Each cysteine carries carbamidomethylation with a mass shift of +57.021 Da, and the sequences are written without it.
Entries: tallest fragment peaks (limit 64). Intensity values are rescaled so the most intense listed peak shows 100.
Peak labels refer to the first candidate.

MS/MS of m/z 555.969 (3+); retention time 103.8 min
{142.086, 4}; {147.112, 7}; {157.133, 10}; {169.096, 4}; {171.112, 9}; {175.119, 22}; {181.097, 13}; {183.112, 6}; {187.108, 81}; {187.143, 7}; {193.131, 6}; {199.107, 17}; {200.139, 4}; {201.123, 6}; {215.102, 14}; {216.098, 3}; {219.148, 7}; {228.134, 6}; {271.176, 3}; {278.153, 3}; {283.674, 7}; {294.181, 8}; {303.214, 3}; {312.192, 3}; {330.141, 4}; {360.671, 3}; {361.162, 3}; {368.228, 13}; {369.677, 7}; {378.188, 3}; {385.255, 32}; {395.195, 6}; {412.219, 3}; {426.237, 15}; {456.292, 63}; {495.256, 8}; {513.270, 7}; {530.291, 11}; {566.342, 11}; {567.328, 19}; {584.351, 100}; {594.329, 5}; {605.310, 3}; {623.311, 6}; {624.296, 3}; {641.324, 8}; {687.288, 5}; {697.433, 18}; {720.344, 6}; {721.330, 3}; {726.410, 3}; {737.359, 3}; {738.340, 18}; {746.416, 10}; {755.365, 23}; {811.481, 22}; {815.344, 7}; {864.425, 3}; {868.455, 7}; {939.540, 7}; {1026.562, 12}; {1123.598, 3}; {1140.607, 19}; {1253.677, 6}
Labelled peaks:
m/z 169.096: internal-AP
m/z 171.112: internal-PT-CO
m/z 175.119: y1
m/z 181.097: internal-PT-H2O
m/z 187.108: a2
m/z 193.131: y3^2
m/z 199.107: internal-PT
m/z 200.139: internal-IN-CO
m/z 215.102: b2
m/z 216.098: internal-SQ
m/z 228.134: internal-IN
m/z 271.176: y2-NH3
m/z 294.181: internal-PTI-H2O
m/z 312.192: internal-PTI
m/z 330.141: internal-NSQ
m/z 368.228: y3-NH3
m/z 385.255: y3
m/z 395.195: b4-H2O
m/z 426.237: internal-PTIN
m/z 456.292: y4
m/z 513.270: internal-PTINS
m/z 567.328: y5-NH3
m/z 584.351: y5
m/z 623.311: b6-NH3
m/z 641.324: internal-PTINSQ
m/z 697.433: y6
m/z 726.410: y13^2
m/z 811.481: y7
m/z 939.540: y8
m/z 1026.562: y9
m/z 1123.598: y10-NH3
m/z 1140.607: y10
m/z 1253.677: y11
Suggested sequence: DVPTINSQNIQAPLR, very high, 99%
Modifications: none
Chemical formula: C71H120N22O24
Calculated mass: 1664.8846 Da
Matched intensity: 73%
Backbone bonds with an ion: 11 of 14
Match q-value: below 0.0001
Source protein: Lipoprotein (B9G79_11555, A0A1Z3N9P6)
Residues: 28-42
Taxon: Bdellovibrio bacteriovorus

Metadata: Sample details: organism: Bdellovibrio bacteriovorus; material: cells; extract: whole cell extract; method: Q Exactive, HCD, 120 min gradient. Digestion of the proteins employed trypsin. Fragmentation: HCD.